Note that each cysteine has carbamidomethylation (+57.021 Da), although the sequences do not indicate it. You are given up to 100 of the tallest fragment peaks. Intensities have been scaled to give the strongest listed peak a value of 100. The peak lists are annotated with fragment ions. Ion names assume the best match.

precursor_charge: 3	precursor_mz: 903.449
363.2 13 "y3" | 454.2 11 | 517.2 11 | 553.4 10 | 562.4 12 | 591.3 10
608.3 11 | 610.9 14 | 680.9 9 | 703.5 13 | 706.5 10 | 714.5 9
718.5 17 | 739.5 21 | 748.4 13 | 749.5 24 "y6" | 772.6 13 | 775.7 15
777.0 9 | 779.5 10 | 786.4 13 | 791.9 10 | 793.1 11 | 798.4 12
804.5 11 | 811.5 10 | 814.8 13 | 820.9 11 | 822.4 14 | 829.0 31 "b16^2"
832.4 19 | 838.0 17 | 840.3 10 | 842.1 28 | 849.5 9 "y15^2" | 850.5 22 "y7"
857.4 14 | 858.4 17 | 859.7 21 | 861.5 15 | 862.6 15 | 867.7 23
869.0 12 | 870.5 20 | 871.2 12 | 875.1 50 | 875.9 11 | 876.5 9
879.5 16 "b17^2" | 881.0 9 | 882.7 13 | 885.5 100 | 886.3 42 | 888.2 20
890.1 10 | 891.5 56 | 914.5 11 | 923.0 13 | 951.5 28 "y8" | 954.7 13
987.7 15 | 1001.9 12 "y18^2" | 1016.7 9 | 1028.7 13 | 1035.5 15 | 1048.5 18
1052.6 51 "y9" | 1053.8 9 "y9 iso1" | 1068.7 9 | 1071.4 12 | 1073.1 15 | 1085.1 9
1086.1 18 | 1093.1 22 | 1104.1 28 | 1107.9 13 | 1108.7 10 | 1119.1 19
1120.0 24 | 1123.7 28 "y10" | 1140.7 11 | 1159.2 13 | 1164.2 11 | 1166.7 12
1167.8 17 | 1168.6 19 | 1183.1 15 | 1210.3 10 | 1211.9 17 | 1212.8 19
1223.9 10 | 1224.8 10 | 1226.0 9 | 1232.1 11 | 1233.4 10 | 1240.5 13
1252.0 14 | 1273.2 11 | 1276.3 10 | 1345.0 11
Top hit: SKGGNYVTFGEFGLQATTTSWITSR - firm, 99%
Elemental formula: C121H182N32O39 | Calculated monoisotopic mass: 2707.3242 Da | Bond coverage: 8 of 24 | Protein match: Large ribosomal subunit protein uL16 (rplP, A6QJ85) | Residues: 21-45 | Protein's organism: Staphylococcus aureus | Measured neutral mass: 2707.325 Da | Residues whose order the peaks leave open: S1-V7, T8-G10, E11-Q15, S20-I22, T23-R25

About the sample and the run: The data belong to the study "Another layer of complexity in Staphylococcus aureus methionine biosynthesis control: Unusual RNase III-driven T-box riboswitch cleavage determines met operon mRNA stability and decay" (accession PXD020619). Species sampled: Staphylococcus aureus subsp. aureus str. Newman. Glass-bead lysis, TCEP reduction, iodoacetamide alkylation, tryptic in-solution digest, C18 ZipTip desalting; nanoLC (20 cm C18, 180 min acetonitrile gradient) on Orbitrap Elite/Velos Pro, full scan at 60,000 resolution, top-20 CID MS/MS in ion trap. Peptides were produced with trypsin as the protease. The fragments were produced by CID. The fragment scans are low resolution (about ±0.5 m/z).